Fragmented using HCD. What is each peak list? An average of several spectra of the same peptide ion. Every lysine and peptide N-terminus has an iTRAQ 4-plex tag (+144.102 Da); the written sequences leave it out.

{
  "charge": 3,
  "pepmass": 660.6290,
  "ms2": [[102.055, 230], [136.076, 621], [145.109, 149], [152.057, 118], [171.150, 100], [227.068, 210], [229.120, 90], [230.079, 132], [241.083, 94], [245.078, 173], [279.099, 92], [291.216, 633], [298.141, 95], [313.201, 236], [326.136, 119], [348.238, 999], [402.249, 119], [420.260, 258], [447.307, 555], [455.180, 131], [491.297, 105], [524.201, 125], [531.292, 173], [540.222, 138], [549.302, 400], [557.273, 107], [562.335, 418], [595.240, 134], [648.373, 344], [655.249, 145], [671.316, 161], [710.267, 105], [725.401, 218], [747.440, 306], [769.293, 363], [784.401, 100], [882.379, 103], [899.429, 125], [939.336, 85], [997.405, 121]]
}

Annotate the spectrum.
291.216 y1 +K | 348.238 y2 +G | 447.307 y3 +V | 562.335 y4 +D | 725.401 y5 +Y | 540.222 b3 +S(ph)VE | 655.249 b4 +D | 769.293 b5 +N | 882.379 b6 +L | 997.405 b7 +D | 313.201 b2-H3PO4 | 557.273 b4-H3PO4 | 671.316 b5-H3PO4 | 784.401 b6-H3PO4 | 899.429 b7-H3PO4 | 227.068 int ED-H2O | 229.120 int VE | 230.079 int DN | 245.078 int ED | 279.099 int YD | 102.055 imm(E) | 136.076 imm(Y) | 145.109 whole tag

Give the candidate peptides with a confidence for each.
1. S(ph)VEDNLDEEYDVGK (very strong)